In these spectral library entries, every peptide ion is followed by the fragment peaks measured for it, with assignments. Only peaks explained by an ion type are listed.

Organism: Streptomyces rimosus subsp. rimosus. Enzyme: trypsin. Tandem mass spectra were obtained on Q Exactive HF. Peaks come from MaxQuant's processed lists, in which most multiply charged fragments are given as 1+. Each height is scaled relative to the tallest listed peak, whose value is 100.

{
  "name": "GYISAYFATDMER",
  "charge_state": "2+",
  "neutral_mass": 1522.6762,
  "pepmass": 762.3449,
  "peaks": [[1303.607,6,"y11"],[1190.515,100,"y10"],[1172.503,5,"y10-18"],[1103.483,42,"y9"],[1032.446,84,"y8"],[869.382,73,"y7"],[722.315,42,"y6"],[651.275,20,"y5"],[550.228,8,"y4"],[492.243,4,"b5"],[435.202,34,"y3"],[421.209,5,"b4"],[403.198,9,"b4-18"],[334.176,11,"b3"],[322.139,6,"int. SAY"],[311.137,6,"int. YF"],[283.142,5,"int. YF-28"],[272.161,6,"int. ISA"],[254.149,8,"int. ISA-18"],[235.106,4,"int. AY"],[221.092,39,"b2"],[219.113,4,"int. FA"],[201.124,13,"int. IS"],[193.097,44,"a2"],[183.113,7,"int. IS-18"],[175.119,33,"y1"],[159.076,5,"int. SA"],[136.076,43,"immonium Y"],[120.081,20,"immonium F"]]
}
Confidence: confident, 99%

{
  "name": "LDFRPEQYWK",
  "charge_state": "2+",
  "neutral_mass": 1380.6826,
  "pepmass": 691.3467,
  "peaks": [[1381.689,100,"parent"],[1235.591,16,"b9"],[1207.593,23,"a9"],[1153.580,99,"y8"],[1049.510,66,"b8"],[1021.513,61,"a8"],[886.444,50,"b7"],[850.411,19,"y6"],[532.286,21,"b4"],[333.193,33,"y2"],[201.124,22,"a2"],[159.092,94,"immonium W"],[147.113,56,"y1"],[136.076,75,"immonium Y"],[130.087,36,"y1-17"],[129.103,62,"y1-18"],[120.081,28,"immonium F"],[101.072,17,"immonium Q"]]
}
Confidence: confident, 99%